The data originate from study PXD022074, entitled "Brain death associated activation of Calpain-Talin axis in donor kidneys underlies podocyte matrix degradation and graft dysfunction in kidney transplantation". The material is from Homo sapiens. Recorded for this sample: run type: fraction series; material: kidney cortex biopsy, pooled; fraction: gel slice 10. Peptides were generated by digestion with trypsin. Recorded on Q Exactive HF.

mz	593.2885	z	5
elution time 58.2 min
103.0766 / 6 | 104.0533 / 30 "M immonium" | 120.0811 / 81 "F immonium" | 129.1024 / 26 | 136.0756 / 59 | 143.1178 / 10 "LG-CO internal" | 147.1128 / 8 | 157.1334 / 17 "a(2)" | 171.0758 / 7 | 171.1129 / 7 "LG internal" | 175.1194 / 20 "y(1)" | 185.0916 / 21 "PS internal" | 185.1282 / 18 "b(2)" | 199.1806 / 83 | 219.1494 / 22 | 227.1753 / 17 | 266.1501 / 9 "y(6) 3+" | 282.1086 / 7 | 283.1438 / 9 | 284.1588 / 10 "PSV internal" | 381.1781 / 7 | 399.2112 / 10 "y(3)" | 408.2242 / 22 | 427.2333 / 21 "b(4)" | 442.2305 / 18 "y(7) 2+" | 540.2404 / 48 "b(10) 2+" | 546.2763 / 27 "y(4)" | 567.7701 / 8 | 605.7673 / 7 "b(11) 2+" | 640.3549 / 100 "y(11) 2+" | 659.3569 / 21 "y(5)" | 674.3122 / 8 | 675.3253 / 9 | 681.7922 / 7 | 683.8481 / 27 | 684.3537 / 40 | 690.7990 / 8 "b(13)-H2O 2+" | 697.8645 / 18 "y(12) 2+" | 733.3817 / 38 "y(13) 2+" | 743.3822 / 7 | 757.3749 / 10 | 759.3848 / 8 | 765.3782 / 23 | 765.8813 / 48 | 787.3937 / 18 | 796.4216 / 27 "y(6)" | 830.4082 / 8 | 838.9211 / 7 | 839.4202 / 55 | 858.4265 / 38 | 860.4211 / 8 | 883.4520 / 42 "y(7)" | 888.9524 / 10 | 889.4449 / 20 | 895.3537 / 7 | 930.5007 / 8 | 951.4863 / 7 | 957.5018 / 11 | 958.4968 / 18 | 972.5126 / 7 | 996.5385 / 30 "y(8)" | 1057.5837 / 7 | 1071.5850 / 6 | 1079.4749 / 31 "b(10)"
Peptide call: IAQNDHDLGDMSTVADPSVISHLFSHR, 99%
Molecular formula: C126H196N38O43S; Monoisotopic mass: 2961.4039 Da; Matched intensity: 49%; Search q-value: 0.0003; Organism: Homo sapiens; Observed mass: 2961.406 Da